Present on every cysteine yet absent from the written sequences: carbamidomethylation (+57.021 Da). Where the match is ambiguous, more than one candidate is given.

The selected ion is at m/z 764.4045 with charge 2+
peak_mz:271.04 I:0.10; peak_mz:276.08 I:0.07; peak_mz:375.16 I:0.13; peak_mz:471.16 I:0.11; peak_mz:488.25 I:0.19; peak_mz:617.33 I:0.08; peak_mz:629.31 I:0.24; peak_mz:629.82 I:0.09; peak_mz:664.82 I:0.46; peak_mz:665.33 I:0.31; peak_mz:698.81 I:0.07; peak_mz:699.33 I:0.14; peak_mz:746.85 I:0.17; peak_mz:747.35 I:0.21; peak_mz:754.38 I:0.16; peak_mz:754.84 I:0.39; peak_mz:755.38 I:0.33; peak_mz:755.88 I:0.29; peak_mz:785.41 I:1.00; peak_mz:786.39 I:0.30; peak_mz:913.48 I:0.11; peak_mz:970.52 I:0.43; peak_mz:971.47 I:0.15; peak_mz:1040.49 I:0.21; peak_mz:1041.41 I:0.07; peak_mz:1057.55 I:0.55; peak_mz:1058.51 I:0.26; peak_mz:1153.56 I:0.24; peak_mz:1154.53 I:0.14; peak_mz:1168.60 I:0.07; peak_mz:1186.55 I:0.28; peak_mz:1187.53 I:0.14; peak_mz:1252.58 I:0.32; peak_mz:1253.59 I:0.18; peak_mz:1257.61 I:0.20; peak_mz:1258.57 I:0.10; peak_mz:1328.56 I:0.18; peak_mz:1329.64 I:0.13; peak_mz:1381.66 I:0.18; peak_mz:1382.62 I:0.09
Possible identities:
- AQAAESGKPAEIVEK [near certain]
Calculated monoisotopic mass: 1526.7940 Da; Intensity explained: 79%; Source protein: Elongation factor Ts (tsf, A0A1E7YJL2); Protein positions: 207-221; Species: Acidithiobacillus caldus; Neutral mass: 1526.794 Da; Residues whose order the peaks leave open: A1-Q2, P9-A10
Peaks accounted for:
y7 785.41
y10 1057.55
y13^2 664.82
y9 970.52
precursor-H2O^2 755.38
b13 1252.58
y7+i 786.39
y11 1186.55
y10+i 1058.51
b12 1153.56
y12^2 629.31
b11 1040.49
y12 1257.61
y4 488.25
b13+i 1253.59
y13 1328.56
b14 1381.66
y9+i 971.47
b12+i 1154.53
y11+i 1187.53
y3 375.16
y13+i 1329.64
b5 471.16
y8 913.48
y12+i 1258.57
b3 271.04
b14+i 1382.62
y5 617.33
b11+i 1041.41
y2 276.08
y11-H2O 1168.60

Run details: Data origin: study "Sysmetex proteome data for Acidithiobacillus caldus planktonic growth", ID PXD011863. Organism(s): Acidithiobacillus caldus. Experimental condition: material: planktonic cells. The peptides come from proteins digested with trypsin. The instrument was LTQ Orbitrap Elite. Low-resolution MS/MS; allow 0.5 m/z on fragment masses.